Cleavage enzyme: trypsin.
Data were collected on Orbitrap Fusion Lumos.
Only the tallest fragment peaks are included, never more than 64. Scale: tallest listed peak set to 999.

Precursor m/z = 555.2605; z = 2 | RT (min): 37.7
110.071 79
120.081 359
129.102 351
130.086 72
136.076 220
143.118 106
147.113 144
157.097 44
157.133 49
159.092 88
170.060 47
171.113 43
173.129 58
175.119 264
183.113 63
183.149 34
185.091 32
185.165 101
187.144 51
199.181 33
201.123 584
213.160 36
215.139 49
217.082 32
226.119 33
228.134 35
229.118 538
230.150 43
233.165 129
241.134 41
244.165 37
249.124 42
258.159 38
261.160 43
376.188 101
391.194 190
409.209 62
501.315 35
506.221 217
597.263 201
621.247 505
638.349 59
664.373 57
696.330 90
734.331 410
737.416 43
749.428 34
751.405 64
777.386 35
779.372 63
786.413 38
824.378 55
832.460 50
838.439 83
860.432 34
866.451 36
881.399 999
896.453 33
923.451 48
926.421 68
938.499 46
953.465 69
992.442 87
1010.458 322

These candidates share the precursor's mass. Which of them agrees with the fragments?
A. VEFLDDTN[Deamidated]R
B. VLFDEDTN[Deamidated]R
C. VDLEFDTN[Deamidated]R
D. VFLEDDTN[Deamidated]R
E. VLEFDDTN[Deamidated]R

Pick A, VEFLDDTN[Deamidated]R. For the b and y ions, the match counts are 8 for A, 5 for B, 4 for C, 5 for D and 6 for E.

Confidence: 0.98
Annotation: 881.399 is y7; 201.123 is a2; 229.118 is b2; 621.247 is y5; 734.331 is y6; 120.081 is F immonium; 175.119 is y1; 506.221 is y4; 391.194 is y3; 233.165 is int FL-CO; 376.188 is b3; 261.160 is int FL; 217.082 is int DT